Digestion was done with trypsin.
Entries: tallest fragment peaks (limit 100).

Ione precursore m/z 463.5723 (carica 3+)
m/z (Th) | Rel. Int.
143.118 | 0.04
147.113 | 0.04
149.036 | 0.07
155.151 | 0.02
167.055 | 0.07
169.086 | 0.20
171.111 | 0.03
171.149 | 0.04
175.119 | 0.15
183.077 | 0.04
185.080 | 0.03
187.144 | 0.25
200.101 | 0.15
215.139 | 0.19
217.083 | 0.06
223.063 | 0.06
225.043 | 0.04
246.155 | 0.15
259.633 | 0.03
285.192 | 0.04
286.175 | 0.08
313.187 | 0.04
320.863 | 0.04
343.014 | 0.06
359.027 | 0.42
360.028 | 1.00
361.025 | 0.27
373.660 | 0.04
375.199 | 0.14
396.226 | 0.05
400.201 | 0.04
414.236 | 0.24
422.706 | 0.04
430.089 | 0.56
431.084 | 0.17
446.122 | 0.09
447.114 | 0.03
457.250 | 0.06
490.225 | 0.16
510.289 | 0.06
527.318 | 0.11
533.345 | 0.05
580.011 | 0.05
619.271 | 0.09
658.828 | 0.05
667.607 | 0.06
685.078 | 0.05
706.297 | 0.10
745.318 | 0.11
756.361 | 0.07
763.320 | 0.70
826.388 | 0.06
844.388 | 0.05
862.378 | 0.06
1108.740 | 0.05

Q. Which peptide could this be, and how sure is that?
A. TLAQIVGSEDEAR, 99%

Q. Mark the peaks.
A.
y1	175.119
y2	246.155
y3	375.199
y4	490.225
y5	619.271
y6	706.297
y7	763.320
b2	215.139
b3	286.175
b4	414.236
b5	527.318
y7-H2O	745.318
b4-H2O	396.226
b5-NH3	510.289
a2	187.144
internal LAQ	313.187

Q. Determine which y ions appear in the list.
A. y1, y2, y3, y4, y5, y6 and y7.